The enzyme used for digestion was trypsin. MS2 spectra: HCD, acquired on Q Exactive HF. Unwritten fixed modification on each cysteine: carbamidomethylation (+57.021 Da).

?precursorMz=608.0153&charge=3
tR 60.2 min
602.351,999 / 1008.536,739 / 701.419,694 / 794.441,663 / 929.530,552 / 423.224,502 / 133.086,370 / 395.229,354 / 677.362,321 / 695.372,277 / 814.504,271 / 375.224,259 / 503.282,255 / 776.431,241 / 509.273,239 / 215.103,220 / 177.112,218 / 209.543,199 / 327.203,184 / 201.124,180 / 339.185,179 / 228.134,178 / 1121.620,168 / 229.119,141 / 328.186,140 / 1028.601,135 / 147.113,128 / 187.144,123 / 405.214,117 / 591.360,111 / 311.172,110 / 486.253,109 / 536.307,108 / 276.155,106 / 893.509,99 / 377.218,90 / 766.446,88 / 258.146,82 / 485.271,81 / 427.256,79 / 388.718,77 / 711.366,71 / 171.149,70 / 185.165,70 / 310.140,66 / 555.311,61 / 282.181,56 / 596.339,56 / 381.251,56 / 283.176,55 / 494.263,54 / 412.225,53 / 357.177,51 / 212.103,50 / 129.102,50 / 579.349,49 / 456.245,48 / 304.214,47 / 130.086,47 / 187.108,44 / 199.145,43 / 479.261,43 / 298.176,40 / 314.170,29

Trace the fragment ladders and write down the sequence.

Precursor (3+) at m/z 608.0153: neutral mass 1821.024 Da.

Starting from water plus a proton (19.018), the y series reads from the C-terminus:
y1 147.113: +128.095 = K
y2 276.155: +129.042 = E
y3 375.224: +99.069 = V
y4 503.282: +128.058 = Q
y5 602.351: +99.069 = V
y6 701.419: +99.068 = V
y7 814.504: +113.085 = L/I
y8 929.530: +115.026 = D
y9 1028.601: +99.071 = V
End of the y ladder to MH+: 793.43 = a stretch that the mass alone does not identify

Start at 1.007 (a proton) and follow the b series from the N-terminus:
b? 298.176: +297.169 = a stretch that the mass alone does not identify
b? 395.229: +97.053 = P
b? 509.273: +114.044 = N
b? 695.372: +186.099 = a mass that would fit W, or S + V
b? 794.441: +99.069 = V
b? 893.509: +99.068 = V
b? 1008.536: +115.027 = D
b? 1121.620: +113.084 = L/I

Combined: {297.169}PN{186.099}VVDLVVQVEK. These steps give only the mass of each gap. Read L as L or I.

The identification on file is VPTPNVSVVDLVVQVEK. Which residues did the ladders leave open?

297.169 = VPT (calculated 297.169)
186.099 = VS (calculated 186.100)
Peptide mass: 1821.025 Da (calculated).

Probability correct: 98%
Annotation:
y_1-18 129.102
y_1-17 130.086
y_1 147.113
int VV-28 171.149
int VS 187.108
int VV 199.145
int DL-28 201.124
int PN 212.103
int VD 215.103
int VQ 228.134
int DL 229.119
y_2-18 258.146
y_2 276.155
b_3 298.176
int PNV 311.172
int VVD 314.170
int VVQ 327.203
int VDL 328.186
int QVE 357.177
y_3 375.224
b_4-18 377.218
b_4 395.229
int VVDL 427.256
int VQVE 456.245
y_4-18 485.271
y_4-17 486.253
y_4 503.282
b_5 509.273
int PNVSVV 596.339
y_5 602.351
b_7-18 677.362
b_7 695.372
y_6 701.419
a_8 766.446
b_8-18 776.431
b_8 794.441
y_7 814.504
b_9 893.509
y_8 929.530
b_10 1008.536
y_9 1028.601
b_11 1121.620